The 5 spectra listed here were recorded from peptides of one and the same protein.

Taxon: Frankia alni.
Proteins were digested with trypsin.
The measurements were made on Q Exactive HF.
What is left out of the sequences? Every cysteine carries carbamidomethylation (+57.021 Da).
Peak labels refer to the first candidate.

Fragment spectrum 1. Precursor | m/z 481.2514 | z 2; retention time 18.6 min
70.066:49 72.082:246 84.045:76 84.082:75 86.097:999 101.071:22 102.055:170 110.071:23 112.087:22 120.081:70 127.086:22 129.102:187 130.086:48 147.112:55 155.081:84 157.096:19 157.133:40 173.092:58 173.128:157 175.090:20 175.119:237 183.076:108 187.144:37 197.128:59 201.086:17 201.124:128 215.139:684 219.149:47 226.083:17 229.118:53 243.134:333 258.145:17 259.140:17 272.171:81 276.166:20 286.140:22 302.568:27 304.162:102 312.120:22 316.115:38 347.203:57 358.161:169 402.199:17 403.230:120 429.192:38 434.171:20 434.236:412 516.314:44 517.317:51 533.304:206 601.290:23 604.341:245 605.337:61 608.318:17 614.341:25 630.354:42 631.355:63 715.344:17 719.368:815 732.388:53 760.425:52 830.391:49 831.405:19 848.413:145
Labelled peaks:
  175.119 y1 +R
  276.166 y2 +T
  347.203 y3 +A
  434.236 y4 +S
  533.304 y5 +V
  604.341 y6 +A
  719.368 y7 +D
  848.413 y8 +E
  243.134 b2 +LE
  358.161 b3 +D
  259.140 y2-NH3
  215.139 a2
  155.081 int(AT-H2O)
  173.092 int(AT)
  258.145 int(AVS)
  286.140 int(DAV)
  316.115 int(EDA)
  72.082 imm V
  84.045 imm E-H2O
  86.097 imm L/I
  102.055 imm E
  112.087 imm R-NH3
Peptide: LEDAVSATR (high)

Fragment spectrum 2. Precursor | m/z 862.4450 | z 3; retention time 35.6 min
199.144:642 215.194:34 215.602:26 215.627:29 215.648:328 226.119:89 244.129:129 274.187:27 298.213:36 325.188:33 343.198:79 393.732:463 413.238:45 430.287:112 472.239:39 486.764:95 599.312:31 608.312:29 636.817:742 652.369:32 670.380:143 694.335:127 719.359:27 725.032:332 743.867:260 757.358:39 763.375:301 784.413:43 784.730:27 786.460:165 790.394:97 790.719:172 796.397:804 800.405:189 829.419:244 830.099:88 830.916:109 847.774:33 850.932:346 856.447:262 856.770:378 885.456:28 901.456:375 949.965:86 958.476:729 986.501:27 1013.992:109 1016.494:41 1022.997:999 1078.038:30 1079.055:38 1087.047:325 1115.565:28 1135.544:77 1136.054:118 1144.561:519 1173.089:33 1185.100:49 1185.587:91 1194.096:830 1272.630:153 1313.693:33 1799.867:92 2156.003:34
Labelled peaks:
  274.187 y2 +VR
  430.287 y3 +R
  215.648 y3++
  786.460 y7
  393.732 y7++
  486.764 y9++ +AD
  608.312 y12++ +GGE
  1272.630 y13 +G
  636.817 y13++
  694.335 y14++ +D
  743.867 y15++ +V
  800.405 y16++ +I
  850.932 y17++ +T
  901.456 y18++ +T
  958.476 y19++ +N
  1022.997 y20++ +E
  1087.047 y21++ +K
  1144.561 y22++ +D
  763.375 y22+++
  1194.096 y23++ +V
  796.397 y23+++
  829.419 y24+++ +V
  199.144 b2 +VV
  298.213 b3 +V
  413.238 b4 +D
  670.380 b6 +KE
  784.413 b7 +N
  1313.693 b12
  1799.867 b18
  949.965 y19-NH3++
  1013.992 y20-H2O++
  1078.038 y21-H2O++
  1135.544 y22-H2O++
  1136.054 y22-NH3++
  1185.100 y23-H2O++
  1185.587 y23-NH3++
  652.369 b6-H2O
  856.447 prec-H2O+++
  856.770 prec-NH3+++
  244.129 int(DK)
  343.198 int(VDK)
  472.239 int(VDKE)
Peptide: VVVDKENTTIVDGGGEADAVADRVR (high)

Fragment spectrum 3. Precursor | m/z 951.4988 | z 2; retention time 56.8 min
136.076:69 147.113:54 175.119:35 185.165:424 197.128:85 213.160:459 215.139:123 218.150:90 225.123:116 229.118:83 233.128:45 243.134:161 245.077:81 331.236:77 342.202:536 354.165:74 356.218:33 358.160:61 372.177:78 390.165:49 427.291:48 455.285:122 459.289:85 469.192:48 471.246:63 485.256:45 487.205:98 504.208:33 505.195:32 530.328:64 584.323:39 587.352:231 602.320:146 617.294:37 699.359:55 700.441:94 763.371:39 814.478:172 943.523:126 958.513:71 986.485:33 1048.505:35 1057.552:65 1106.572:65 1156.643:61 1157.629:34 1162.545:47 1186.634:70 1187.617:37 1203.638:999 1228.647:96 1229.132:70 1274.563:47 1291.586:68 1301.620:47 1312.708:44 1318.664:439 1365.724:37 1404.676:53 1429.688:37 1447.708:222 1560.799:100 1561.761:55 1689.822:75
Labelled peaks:
  147.113 y1 +K
  218.150 y2 +A
  331.236 y3 +L
  459.289 y4 +Q
  530.328 y5 +A
  587.352 y6 +G
  700.441 y7 +L
  814.478 y8 +N
  943.523 y9 +E
  1106.572 y10 +Y
  1203.638 y11 +P
  602.320 y11++
  1318.664 y12 +D
  1447.708 y13 +E
  1560.799 y14 +L
  1689.822 y15 +E
  213.160 b2 +LV
  342.202 b3 +E
  455.285 b4 +L
  584.323 b5 +E
  699.359 b6 +D
  1301.620 y12-NH3
  1429.688 y13-H2O
  185.165 a2
  427.291 a4
  215.139 int(EL-CO)
  225.123 int(EL-H2O)
  229.118 int(VE)
  243.134 int(EL)
  245.077 int(ED)
  354.165 int(ELE-H2O)
  358.160 int(LED)
  372.177 int(ELE)
  390.165 int(PYE)
  471.246 int(VELE)
  487.205 int(ELED)
  504.208 int(PYEN)
  505.195 int(EDPY)
  617.294 int(PYENL)
  136.076 imm Y
Peptide: LVELEDPYENLGAQLAK (high)

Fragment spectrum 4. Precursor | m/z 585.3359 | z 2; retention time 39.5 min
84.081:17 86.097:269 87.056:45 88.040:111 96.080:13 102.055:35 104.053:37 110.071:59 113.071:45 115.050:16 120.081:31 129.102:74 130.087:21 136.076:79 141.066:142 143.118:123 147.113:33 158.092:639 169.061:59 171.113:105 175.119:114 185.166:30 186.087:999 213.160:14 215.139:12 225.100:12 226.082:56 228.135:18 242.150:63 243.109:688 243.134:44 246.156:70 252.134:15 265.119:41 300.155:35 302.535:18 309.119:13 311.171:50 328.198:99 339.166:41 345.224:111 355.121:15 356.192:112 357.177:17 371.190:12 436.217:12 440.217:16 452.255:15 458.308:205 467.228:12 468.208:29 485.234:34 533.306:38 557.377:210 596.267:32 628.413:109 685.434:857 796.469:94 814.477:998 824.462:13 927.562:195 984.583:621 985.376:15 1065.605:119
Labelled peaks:
  175.119 y1 +R
  246.156 y2 +A
  345.224 y3 +V
  458.308 y4 +I
  557.377 y5 +V
  628.413 y6 +A
  685.434 y7 +G
  814.477 y8 +E
  927.562 y9 +L
  984.583 y10 +G
  186.087 b2 +NA
  243.109 b3 +G
  356.192 b4 +L
  485.234 b5 +E
  328.198 y3-NH3
  796.469 y8-H2O
  169.061 b2-NH3
  225.100 b3-H2O
  226.082 b3-NH3
  339.166 b4-NH3
  467.228 b5-H2O
  468.208 b5-NH3
  596.267 b7-NH3
  87.056 a1
  158.092 a2
  143.118 int(GL-CO)
  171.113 int(GL)
  185.166 int(VI-CO)
  213.160 int(VI)
  215.139 int(LE-CO)
  228.135 int(GAV)
  242.150 int(AGL)
  243.134 int(LE)
  300.155 int(GLE)
  357.177 int(GLEG)
  371.190 int(AGLE)
  86.097 imm L/I
  102.055 imm E
Peptide: NAGLEGAVIVAR (high)

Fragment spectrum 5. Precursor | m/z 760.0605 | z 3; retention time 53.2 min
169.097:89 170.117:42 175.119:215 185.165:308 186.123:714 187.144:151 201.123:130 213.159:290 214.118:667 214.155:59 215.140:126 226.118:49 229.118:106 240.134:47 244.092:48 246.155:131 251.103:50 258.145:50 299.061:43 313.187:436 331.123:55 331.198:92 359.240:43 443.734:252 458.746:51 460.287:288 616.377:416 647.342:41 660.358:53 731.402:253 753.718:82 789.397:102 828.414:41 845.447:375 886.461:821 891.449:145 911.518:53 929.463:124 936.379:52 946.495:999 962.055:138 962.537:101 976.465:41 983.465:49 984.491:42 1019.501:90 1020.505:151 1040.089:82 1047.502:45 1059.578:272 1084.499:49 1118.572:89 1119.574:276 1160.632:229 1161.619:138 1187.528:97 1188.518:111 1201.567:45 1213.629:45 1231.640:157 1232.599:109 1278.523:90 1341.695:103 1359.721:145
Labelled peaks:
  175.119 y1 +R
  246.155 y2 +A
  359.240 y3 +I
  460.287 y4 +T
  616.377 y6 +GV
  731.402 y7 +D
  845.447 y8 +N
  946.495 y9 +T
  1059.578 y10 +I
  1160.632 y11 +T
  1359.721 y14 +GAA
  214.118 b2 +NV
  313.187 b3 +V
  976.465 b9
  1047.502 b10 +A
  828.414 y8-NH3
  929.463 y9-NH3
  186.123 a2
  185.165 int(VI-CO)
  187.144 int(TI-CO)
  201.123 int(VT)
  213.159 int(VI)
  215.140 int(TI)
  229.118 int(ID)
  240.134 int(GVT-H2O)
  244.092 int(DQ)
  251.103 int(SY)
  258.145 int(GVT)
  331.123 int(DQS)
Peptide: NVVIDQSYGAATITNDGVTIAR (high)

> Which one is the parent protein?
Chaperonin GroEL 1 (groEL1, Q0RRL9).

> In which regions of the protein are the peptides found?
NVVIDQSYGAATITNDGVTIAR (36-57), LVELEDPYENLGAQLAK (58-74), VVVDKENTTIVDGGGEADAVADRVR (321-345), LEDAVSATR (394-402), NAGLEGAVIVAR (455-466).

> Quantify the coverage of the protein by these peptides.
Residues covered: 85; residues in the protein: 550; coverage: 15%.